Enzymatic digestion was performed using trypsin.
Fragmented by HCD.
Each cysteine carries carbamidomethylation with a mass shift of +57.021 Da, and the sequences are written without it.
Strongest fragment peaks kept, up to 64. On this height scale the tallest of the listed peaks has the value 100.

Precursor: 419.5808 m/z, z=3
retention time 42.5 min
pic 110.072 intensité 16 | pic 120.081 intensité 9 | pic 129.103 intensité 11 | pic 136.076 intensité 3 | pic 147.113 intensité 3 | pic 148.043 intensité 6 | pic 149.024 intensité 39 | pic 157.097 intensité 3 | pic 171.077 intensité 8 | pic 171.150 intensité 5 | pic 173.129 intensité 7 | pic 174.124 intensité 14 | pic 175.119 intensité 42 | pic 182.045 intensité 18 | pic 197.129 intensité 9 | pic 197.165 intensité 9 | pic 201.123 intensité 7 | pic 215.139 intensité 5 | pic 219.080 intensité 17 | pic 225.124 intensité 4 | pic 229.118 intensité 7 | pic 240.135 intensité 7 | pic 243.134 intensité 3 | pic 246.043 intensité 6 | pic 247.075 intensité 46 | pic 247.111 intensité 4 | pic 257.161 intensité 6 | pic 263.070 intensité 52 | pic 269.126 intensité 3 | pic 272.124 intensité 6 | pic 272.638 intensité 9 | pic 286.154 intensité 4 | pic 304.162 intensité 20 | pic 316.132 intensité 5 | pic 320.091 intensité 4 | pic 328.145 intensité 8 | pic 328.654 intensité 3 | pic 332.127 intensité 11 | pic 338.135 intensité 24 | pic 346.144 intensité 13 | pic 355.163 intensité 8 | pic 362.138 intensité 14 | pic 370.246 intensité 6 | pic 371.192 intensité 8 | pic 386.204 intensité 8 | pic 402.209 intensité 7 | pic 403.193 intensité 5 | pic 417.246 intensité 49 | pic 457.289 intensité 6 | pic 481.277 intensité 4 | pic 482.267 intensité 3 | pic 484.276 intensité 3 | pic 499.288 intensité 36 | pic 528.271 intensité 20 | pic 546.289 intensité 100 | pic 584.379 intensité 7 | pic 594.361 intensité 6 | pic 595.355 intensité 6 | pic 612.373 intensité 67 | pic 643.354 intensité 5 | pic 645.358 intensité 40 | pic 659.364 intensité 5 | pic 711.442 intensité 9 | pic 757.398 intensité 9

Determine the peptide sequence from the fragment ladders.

The precursor has m/z 419.5808 and charge 3+, which gives a neutral mass of 1255.721 Da.

Start at 19.018 (water plus a proton) and follow the y series from the C-terminus:
y1 175.119: +156.101 = R
y2 304.162: +129.043 = tentatively E
y3 417.246: +113.084 = L/I
y4 546.289: +129.043 = E
y5 645.358: +99.069 = V
Final y -> MH+: 611.37 = a stretch of undetermined residues

b ions in order from the N-terminus, measured from a proton (1.007):
b2 257.161: +256.154 = a gap that could be K + Q
b3 386.204: +129.043 = E
b4 499.288: +113.084 = L/I
b5 612.373: +113.085 = L/I
b6 711.442: +99.069 = V

Putting the steps together: [gap 256.154]ELLVEL[gap 129.043]R. This is not a full sequence. I and L are not distinguished.

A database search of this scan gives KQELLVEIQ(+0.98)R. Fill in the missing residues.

- KQ: calculated 256.154, observed 256.154
- Q(+0.98): calculated 129.043, observed 129.043
Its calculated mass is 1255.714 Da, and the precursor gives 1255.721.

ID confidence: very high
Explained peaks: y(1) = 175.119 | int VE-CO = 201.123 | int EL-CO = 215.139 | int EL-H2O = 225.124 | int VE = 229.118 | b(2)-NH3 = 240.135 | int EL = 243.134 | b(2) = 257.161 | y(2)-H2O = 286.154 | y(2) = 304.162 | int QEL = 371.192 | b(3) = 386.204 | y(3) = 417.246 | b(4)-H2O = 481.277 | b(4)-NH3 = 482.267 | int QELL = 484.276 | b(4) = 499.288 | y(4) = 546.289 | a(5) = 584.379 | b(5)-H2O = 594.361 | b(5) = 612.373 | y(5) = 645.358 | b(6) = 711.442